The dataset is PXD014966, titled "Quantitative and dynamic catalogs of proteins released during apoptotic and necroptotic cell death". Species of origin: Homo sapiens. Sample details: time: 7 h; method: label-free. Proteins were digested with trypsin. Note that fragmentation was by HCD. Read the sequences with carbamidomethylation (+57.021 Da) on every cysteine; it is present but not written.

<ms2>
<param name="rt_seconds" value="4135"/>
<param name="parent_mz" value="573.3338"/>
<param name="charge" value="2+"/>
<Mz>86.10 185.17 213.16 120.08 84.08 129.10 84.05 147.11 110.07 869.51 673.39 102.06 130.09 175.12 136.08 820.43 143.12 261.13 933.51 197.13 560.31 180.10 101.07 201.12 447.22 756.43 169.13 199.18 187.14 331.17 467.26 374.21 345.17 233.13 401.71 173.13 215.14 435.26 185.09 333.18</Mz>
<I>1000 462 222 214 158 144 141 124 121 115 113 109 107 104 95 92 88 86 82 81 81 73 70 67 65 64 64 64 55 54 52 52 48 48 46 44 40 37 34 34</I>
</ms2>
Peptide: VIIM(ox)ILNGEK 99%
Mods: oxidation on M4
Formula: C51H92N12O15S
Precursor mass error: +0.4 ppm
Explained intensity: 72%
Cleavages seen: 7 of 9
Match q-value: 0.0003
Protein: Coatomer subunit beta (COPB1, P53618)
Taxon: Homo sapiens
Observed mass: 1144.653 Da
Peak labels: {"immonium L/I": 86.10, "a2": 185.17, "b2": 213.16, "immonium K-NH3": 84.08, "y1-H2O": 129.10, "immonium E-H2O": 84.05, "y1": 147.11, "y8-CH4SO": 869.51, "y6": 673.39, "immonium E": 102.06, "y1-NH3": 130.09, "y7": 820.43, "int. IM(ox)": 261.13, "y8": 933.51, "y5": 560.31, "y4": 447.22, "y7-CH4SO": 756.43, "y8^2": 467.26, "int. IIM(ox)": 374.21, "int. IM(ox)-CO": 233.13, "y7-H2O^2": 401.71, "y8-CH4SO^2": 435.26, "y3": 333.18}